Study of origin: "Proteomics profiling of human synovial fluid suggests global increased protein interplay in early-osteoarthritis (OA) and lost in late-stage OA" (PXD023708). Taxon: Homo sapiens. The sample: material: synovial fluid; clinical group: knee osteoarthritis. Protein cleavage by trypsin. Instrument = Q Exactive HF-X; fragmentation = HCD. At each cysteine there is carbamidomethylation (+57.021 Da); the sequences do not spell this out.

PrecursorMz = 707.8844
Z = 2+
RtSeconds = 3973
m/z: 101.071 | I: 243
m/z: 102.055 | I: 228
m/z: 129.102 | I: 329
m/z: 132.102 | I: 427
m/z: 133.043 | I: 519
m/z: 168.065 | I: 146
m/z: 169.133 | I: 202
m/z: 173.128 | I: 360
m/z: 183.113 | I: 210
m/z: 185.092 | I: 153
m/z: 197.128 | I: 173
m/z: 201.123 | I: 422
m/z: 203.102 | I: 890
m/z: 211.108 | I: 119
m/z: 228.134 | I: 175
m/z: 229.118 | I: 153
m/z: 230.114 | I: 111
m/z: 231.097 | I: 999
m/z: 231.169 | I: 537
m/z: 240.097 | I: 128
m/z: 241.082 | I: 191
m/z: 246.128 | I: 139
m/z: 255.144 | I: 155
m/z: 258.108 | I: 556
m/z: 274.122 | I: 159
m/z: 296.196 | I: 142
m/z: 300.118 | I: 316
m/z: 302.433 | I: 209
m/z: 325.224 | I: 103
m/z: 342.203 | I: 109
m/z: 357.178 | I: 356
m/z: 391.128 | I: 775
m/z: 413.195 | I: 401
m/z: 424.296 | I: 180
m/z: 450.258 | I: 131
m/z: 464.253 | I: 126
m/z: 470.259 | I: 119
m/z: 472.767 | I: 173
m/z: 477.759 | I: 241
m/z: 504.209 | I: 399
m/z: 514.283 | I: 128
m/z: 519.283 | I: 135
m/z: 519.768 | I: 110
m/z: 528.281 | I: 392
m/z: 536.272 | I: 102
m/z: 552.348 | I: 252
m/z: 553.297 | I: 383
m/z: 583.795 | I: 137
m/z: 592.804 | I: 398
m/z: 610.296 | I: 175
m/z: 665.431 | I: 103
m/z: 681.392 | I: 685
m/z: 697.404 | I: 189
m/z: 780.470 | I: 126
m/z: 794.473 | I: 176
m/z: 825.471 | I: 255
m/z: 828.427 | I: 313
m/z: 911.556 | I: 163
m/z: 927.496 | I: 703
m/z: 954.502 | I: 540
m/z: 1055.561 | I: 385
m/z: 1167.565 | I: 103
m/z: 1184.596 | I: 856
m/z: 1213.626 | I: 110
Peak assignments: imm Q (101.071) | imm E (102.055) | y1 (132.102) | imm C(cam) (133.043) | int(PV-CO) (169.133) | int(PV) (197.128) | int(EV-CO) (201.123) | a2 (203.102) | int(EV-H2O) (211.108) | int(VQ) (228.134) | int(EV) (229.118) | int(QE-CO) (230.114) | b2 (231.097) | y2 (231.169) | int(QE-H2O) (240.097) | int(CI-CO) (246.128) | int(QE) (258.108) | int(CI) (274.122) | int(PVV) (296.196) | int(KPV) (325.224) | y3-H2O (342.203) | int(VQE) (357.178) | b3 (391.128) | b8(2+) (464.253) | y4-H2O (470.259) | b4 (504.209) | b9-NH3(2+) (519.768) | b9(2+) (528.281) | int(PVVQE) (553.297) | b10-H2O(2+) (583.795) | b10(2+) (592.804) | b7 (828.427) | y8 (911.556) | b8 (927.496) | b9 (1055.561) | b10-NH3 (1167.565) | b10 (1184.596)
Proposed sequence: TECIKPVVQEVL (secure)
Modifications: only the fixed ones; Chemical formula: C62H107N15O20S; Precursor mass error: +0.3 ppm; Explained intensity: 67%; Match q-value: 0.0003; Protein: Complement component C6 (C6, P13671); Position in protein: 702-713; Protein's organism: Homo sapiens; Neutral mass: 1413.754 Da; Cleavage: one end was not made by the enzyme; Residues the ladder does not order: T1-E2, K5-V7